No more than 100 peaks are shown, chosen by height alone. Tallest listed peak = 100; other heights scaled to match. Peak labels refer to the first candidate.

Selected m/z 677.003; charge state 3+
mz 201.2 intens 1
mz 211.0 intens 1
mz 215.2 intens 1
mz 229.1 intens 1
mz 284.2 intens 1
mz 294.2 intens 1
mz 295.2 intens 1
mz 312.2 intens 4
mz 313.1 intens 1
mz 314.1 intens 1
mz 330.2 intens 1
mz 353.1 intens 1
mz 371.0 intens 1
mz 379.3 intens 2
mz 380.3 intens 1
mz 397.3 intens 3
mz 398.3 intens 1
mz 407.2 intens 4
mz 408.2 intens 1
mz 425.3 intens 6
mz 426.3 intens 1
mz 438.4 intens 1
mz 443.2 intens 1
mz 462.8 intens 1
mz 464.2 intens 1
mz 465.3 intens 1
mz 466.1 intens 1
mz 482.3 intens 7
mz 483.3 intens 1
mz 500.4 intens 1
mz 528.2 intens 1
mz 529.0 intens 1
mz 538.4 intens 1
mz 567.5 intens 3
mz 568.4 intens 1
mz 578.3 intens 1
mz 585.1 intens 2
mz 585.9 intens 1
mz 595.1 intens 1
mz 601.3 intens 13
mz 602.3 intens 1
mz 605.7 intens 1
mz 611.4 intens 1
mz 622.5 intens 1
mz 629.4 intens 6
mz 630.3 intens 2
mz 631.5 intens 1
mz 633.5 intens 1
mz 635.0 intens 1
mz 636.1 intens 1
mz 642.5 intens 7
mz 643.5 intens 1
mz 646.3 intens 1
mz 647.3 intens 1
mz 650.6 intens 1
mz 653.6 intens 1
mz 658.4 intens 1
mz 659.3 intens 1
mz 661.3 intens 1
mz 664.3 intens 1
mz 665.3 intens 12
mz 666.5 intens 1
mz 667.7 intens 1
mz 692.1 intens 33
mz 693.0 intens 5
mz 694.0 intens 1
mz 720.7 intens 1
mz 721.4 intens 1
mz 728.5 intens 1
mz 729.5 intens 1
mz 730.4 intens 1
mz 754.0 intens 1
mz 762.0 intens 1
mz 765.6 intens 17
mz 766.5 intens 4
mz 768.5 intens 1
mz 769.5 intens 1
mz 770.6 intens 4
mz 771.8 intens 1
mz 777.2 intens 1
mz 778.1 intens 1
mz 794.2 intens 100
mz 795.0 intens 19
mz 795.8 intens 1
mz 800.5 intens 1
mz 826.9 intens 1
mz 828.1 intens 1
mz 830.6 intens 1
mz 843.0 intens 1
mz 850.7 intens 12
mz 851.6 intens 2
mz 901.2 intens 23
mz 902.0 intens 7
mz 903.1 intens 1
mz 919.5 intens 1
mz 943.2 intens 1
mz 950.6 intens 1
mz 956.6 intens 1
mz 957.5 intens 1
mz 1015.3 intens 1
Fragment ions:
  794.2 y13^2
  692.1 y11^2
  901.2 y15^2
  765.6 y12^2
  601.3 y15^3
  850.7 y14^2
  482.3 b5-18
  642.5 y10^2
  629.4 b6-18
  425.3 b4-18
  312.2 b3-18
  567.5 y14^3
  585.1 y9^2
  630.3 b6-18 13C
  483.3 b5-18 13C
  426.3 b4-18 13C
Ranked matches:
* EVTLGFVDLMRDDYVEK [high, 99%]
Modified residues: none; Calculated mass: 2027.9874 Da; Explained intensity: 71%; Protein: Ribulose bisphosphate carboxylase large chain (rbcL, P00877); Organism: Chlamydomonas reinhardtii; Precursor neutral mass: 2027.987 Da

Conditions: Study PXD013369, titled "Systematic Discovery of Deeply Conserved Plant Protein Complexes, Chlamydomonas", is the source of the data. Sample organism: Chlamydomonas reinhardtii. Sample conditions: run type: fraction series; strain: UTEX 2337 (cell wall-less); material: whole cells; extract: nuclear extract (CelLytic PN kit); method: size exclusion fractionation (BioSep-SEC-s4000), Orbitrap Fusion; fraction: 27. enzyme=trypsin. MS2 resolution: low (0.5 m/z tolerance).